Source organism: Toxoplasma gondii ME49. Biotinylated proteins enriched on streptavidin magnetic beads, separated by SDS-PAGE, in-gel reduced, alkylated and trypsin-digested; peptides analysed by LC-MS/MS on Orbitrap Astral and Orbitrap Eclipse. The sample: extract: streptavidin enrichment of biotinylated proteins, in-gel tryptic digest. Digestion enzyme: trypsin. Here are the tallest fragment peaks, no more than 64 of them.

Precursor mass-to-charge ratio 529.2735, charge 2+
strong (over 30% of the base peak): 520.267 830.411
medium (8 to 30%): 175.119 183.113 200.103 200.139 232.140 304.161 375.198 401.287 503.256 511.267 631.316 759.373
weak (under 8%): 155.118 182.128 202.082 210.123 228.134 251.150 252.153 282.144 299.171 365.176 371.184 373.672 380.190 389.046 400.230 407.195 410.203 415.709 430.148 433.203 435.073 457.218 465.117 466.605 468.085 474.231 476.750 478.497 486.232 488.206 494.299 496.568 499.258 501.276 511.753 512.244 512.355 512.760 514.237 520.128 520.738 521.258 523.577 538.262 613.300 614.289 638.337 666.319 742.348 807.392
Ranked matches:
#1 QVAQQQAER (secure, 99%)
Chemical formula: C42H72N16O16
Theoretical neutral mass: 1056.5312 Da
Explained intensity: 66%
Protein match: Prohibitin (TGME49_233100, A0A125YWW4)
Taxon: Toxoplasma gondii
Neutral mass: 1056.532 Da
Fragment annotation:
175.119  y1
304.161  y2
375.198  y3
503.256  y4
631.316  y5
759.373  y6
380.190  y6^2
830.411  y7
415.709  y7^2
228.134  b2
299.171  b3
486.232  y4-17
613.300  y5-18
614.289  y5-17
742.348  y6-17
371.184  y6-18^2
407.195  y7-17^2
210.123  b2-18
282.144  b3-17
410.203  b4-17
538.262  b5-17
666.319  b6-17
200.139  a2
520.267  p-18^2
200.103  int(AQ)